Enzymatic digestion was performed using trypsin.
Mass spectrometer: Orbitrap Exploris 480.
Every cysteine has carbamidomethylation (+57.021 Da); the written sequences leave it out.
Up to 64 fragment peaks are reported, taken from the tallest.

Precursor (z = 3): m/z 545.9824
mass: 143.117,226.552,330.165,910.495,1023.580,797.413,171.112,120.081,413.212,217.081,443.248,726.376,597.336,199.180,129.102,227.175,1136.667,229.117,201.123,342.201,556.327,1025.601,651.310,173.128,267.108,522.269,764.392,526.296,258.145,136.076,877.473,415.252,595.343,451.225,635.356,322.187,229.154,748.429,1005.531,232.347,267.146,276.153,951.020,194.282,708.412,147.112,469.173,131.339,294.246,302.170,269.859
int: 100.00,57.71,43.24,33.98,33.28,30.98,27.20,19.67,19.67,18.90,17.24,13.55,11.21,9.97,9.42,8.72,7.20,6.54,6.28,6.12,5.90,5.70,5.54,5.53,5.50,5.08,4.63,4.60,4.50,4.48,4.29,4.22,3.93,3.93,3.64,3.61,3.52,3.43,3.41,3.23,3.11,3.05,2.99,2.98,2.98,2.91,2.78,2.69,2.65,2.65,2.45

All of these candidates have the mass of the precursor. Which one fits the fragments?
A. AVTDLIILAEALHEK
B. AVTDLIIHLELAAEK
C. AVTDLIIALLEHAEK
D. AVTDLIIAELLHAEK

A fits best. Totals of matched b and y ions: 11 for A, 6 for B, 7 for C and 7 for D.

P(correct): 99%
Interpreted peaks: 143.117 = a_2 | 330.165 = TDL internal | 910.495 = y_8 | 1023.580 = y_9 | 797.413 = y_7 | 171.112 = b_2 | 413.212 = y_3 | 217.081 = TD internal | 443.248 = TDLI internal | 726.376 = y_6 | 597.336 = y_5 | 199.180 = LI-28 internal | 129.102 = y_1-18 | 227.175 = LI internal | 1136.667 = y_10 | 229.117 = DL internal | 201.123 = VT internal | 342.201 = DLI internal | 173.128 = VT-28 internal | 267.108 = HE internal | 526.296 = y_4 | 258.145 = y_2-18 | 595.343 = b_6-18 | 451.225 = EALH internal | 322.187 = ALH internal | 276.153 = y_2 | 147.112 = y_1